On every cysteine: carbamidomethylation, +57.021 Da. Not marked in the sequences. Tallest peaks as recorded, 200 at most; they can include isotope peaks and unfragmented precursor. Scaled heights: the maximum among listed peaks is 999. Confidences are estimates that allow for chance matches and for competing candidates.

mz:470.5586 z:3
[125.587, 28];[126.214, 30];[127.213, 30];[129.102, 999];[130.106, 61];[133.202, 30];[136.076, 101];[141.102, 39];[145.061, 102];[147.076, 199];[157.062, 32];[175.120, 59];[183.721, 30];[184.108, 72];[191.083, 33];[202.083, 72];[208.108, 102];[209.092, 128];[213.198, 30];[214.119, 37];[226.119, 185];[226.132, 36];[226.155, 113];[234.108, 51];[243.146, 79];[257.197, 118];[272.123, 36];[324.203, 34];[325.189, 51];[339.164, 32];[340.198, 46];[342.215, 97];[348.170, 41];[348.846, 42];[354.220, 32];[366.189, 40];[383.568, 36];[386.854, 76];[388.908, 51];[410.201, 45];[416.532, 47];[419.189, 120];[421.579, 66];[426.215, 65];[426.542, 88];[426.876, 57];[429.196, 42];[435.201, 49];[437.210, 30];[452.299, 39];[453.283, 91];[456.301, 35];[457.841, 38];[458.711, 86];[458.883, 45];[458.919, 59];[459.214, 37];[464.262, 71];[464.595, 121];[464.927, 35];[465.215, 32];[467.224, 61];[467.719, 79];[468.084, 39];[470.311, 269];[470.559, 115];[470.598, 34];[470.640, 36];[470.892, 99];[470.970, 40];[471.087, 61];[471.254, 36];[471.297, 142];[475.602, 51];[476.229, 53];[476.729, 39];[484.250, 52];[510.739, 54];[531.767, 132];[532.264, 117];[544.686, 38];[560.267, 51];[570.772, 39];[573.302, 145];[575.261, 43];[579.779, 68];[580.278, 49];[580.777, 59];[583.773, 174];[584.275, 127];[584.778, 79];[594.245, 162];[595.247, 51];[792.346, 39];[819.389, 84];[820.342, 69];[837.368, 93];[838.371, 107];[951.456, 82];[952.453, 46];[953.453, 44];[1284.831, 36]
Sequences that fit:
#1 DKCRYNPKNSGA 0.99
Modified residues: only the fixed ones
Formula: C57H92N20O20S
Error: +1.6 ppm
Cleavages seen: 7 of 11
Protein: Cathepsin L-like (LOC113506377, A0A7E5WWZ6)
Protein positions: 219-230
Protein's organism: Trichoplusia ni
Order not shown by the fragments: D1-K2, C3-R4, Y5-N6, G11-A12
Peaks accounted for:
147.076,y(2)
234.108,y(3)
573.302,y(6)
583.773,y(10)²⁺
560.267,b(4)
837.368,b(6)
419.189,b(6)²⁺
467.719,b(7)²⁺
531.767,b(8)²⁺
575.261,y(10)-NH3²⁺
226.119,b(2)-H2O
272.123,b(4)-NH3²⁺
820.342,b(6)-NH3
458.711,b(7)-H2O²⁺
579.779,b(9)-H2O²⁺
470.559,prec³⁺
340.198,internal NPK
484.250,internal PKNSG
594.245,internal CRYN
136.076,immonium Y
459.214,b(7)-H2O²⁺+i
470.892,prec³⁺+i
532.264,b(8)²⁺+i
580.278,b(9)-H2O²⁺+i
580.777,b(9)-H2O²⁺+2i
584.275,y(10)²⁺+i
584.778,y(10)²⁺+2i
595.247,internal CRYN+i

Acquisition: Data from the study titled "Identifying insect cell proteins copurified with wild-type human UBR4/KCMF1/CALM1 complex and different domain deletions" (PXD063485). Sample: Trichoplusia ni. Recorded for this sample: strain: High Five cells; material: purified recombinant human UBR4/KCMF1/CALM1 complex with copurified insect proteins; extract: HisTrap affinity and size-exclusion purification. Protease used: Asp-N. Peptides were fragmented with HCD and the spectra were recorded on Orbitrap Exploris 480.